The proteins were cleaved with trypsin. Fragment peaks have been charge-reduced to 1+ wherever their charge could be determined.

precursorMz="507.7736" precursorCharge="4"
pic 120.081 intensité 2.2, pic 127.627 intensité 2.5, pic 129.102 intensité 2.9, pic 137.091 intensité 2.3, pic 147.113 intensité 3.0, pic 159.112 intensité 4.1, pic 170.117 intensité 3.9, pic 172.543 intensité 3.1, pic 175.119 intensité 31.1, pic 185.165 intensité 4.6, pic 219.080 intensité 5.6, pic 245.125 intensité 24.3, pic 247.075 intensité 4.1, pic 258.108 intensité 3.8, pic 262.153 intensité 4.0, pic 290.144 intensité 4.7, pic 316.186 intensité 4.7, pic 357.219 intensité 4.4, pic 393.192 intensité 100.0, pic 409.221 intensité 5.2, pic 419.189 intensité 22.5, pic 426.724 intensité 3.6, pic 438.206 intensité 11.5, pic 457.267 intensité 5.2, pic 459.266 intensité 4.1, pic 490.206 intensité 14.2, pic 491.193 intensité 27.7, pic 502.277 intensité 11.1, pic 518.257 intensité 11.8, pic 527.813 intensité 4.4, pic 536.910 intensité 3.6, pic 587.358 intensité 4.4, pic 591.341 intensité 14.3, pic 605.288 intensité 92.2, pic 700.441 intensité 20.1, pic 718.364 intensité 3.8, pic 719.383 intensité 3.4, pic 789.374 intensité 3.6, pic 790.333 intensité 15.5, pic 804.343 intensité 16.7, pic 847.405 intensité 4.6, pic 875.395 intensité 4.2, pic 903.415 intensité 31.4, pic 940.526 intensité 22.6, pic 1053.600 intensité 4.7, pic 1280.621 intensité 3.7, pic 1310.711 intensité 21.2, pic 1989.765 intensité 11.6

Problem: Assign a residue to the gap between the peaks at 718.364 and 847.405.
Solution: Between the peaks lies a gap of 129.041, matching glutamate (E), for which the residue mass is 129.043.

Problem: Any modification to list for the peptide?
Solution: None.

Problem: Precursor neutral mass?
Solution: 2027.065 Da, obtained as 4 × (m/z − 1.00728).

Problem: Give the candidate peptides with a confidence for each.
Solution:
* RKDELVQALQEISVEDR	0.99

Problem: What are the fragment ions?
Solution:
  175.119 y(1)
  290.144 y(2)
  419.189 y(3)
  518.257 y(4)
  605.288 y(5)
  718.364 y(6)
  847.405 y(7)
  940.526 b(8)
  1053.600 b(9)
  591.341 b(10)++
  1310.711 b(11)